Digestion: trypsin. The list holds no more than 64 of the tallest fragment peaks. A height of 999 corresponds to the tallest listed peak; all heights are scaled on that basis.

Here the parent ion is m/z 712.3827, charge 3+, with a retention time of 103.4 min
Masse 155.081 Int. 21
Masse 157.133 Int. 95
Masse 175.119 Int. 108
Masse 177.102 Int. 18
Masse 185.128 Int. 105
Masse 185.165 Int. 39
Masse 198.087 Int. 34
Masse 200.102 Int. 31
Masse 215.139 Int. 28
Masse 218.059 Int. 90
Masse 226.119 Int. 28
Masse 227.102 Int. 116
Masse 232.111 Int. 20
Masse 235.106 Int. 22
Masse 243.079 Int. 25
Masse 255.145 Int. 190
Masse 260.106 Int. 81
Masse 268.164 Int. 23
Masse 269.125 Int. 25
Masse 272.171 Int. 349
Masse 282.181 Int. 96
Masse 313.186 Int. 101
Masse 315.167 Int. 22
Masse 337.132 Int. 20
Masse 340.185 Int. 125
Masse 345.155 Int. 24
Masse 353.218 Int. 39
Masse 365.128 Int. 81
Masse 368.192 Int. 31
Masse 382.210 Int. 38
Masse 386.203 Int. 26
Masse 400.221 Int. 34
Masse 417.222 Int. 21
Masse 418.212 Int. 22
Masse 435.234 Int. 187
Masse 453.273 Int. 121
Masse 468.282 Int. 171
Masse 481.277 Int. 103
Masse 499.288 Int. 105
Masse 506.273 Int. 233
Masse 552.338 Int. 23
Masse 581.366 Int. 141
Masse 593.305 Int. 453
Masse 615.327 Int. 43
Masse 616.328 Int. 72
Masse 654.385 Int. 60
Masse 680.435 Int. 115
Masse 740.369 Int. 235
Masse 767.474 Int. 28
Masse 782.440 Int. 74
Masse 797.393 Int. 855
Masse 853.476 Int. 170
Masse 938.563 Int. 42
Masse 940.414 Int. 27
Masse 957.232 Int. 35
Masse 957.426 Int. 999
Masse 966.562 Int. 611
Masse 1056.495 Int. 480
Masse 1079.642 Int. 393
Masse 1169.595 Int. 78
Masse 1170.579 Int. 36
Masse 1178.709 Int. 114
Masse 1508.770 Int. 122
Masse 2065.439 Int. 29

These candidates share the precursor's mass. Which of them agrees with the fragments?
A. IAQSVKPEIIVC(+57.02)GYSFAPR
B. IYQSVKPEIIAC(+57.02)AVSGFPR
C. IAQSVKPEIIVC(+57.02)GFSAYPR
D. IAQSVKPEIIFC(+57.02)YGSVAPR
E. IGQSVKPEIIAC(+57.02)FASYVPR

Choice C (IAQSVKPEIIVC(+57.02)GFSAYPR). The b and y ions that match come to 16 for A, 2 for B, 18 for C, 12 for D and 3 for E.

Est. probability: 0.99
Marked peaks:
157.13 → a_2
175.12 → y_1
185.13 → b_2
200.10 → internal AQ
218.06 → internal C(+57.02)G
227.10 → internal PE
232.11 → internal VC(+57.02)-CO
235.11 → internal FS
255.15 → y_2-NH3
260.11 → internal VC(+57.02)
272.17 → y_2
313.19 → b_3
315.17 → internal QSV
340.19 → internal PEI
365.13 → internal C(+57.02)GF
382.21 → b_4-H2O
386.20 → internal AQSV
400.22 → b_4
417.22 → y_3-H2O
418.21 → y_3-NH3
435.23 → y_3
453.27 → internal PEII
468.28 → internal KPEI
481.28 → b_5-H2O
499.29 → b_5
506.27 → y_4
552.34 → internal PEIIV
593.31 → y_5
740.37 → y_6
797.39 → y_7
853.48 → b_8
938.56 → a_9
957.43 → y_8
966.56 → b_9
1056.50 → y_9
1079.64 → b_10
1178.71 → b_11
1508.77 → y_13